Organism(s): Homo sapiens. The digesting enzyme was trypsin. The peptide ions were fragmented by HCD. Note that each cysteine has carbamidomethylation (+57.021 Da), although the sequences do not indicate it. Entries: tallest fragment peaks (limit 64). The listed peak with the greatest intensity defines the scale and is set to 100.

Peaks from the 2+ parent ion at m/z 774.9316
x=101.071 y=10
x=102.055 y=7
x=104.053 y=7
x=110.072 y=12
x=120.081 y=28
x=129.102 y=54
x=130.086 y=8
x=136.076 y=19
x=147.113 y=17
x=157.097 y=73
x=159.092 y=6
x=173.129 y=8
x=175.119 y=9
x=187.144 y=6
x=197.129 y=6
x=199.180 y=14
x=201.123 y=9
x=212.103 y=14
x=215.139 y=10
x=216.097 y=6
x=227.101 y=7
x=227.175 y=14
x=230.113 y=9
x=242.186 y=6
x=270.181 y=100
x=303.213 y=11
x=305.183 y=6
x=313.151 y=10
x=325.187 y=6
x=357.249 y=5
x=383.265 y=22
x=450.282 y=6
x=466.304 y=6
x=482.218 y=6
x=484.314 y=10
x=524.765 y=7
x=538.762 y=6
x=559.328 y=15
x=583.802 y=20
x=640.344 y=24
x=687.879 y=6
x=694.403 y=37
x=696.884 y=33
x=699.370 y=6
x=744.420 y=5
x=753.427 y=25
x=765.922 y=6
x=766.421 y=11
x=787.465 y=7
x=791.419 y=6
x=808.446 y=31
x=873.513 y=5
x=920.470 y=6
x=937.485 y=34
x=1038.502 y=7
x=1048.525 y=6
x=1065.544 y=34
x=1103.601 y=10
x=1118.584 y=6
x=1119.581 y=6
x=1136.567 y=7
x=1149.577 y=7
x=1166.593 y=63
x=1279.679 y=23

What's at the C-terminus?
Lysine (K)

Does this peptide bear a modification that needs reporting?
Yes, list carbamylation on the N-terminus.

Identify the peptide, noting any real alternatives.
[Carbamyl]-ILLTQENPFFRK
Probability: 99%
Close rivals: none close

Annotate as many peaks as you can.
b2 at 270.181, b1 at 157.097, y9 at 1166.593, a1 at 129.102, y5 at 694.403, y8 at 1065.544, y7 at 937.485, y11^2+ at 696.884, y6 at 808.446, imm F at 120.081, y10^2+ at 640.344, y10 at 1279.679, b3 at 383.265, y9^2+ at 583.802, y1 at 147.113, int(LL-CO) at 199.180, int(LL) at 227.175, int(NP) at 212.103, precursor-NH3^2+ at 766.421, y2 at 303.213, b4 at 484.314, imm Q at 101.071, int(LT) at 215.139, int(TQ) at 230.113, y1-NH3 at 130.086, y9-NH3 at 1149.577, y8-NH3^2+ at 524.765, imm E at 102.055, b4-H2O at 466.304, y7-NH3 at 920.470, y8-NH3 at 1048.525, y11-H2O^2+ at 687.879, a2 at 242.186, int(LT-CO) at 187.144, y3 at 450.282, precursor-H2O^2+ at 765.922, int(LT-H2O) at 197.129, y6-NH3 at 791.419

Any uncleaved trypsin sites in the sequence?
Missed after R11; count 1.